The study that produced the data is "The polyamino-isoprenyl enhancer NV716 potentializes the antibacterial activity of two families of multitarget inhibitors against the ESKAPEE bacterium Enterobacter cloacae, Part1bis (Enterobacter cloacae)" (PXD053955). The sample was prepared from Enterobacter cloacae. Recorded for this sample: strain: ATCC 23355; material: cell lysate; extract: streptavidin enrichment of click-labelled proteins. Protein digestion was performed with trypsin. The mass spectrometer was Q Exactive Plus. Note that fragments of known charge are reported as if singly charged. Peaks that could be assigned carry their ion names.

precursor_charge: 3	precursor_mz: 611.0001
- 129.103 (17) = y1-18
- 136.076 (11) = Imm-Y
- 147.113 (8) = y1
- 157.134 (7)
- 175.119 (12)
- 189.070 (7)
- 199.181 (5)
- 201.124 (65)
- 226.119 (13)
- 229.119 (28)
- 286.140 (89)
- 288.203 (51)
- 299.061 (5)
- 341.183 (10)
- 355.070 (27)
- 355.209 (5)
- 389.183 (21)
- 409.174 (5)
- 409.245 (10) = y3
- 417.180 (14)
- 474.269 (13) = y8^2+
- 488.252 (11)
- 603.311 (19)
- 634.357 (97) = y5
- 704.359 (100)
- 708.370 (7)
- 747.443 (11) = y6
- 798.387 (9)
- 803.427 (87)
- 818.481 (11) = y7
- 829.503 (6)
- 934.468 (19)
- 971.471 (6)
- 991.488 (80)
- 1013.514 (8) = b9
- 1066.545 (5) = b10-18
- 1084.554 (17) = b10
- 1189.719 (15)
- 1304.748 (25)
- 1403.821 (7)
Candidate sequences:
1. LKELLDN(+0.98)GEALPQYVK (confidence 80%)
Neutral mass: 1829.978 Da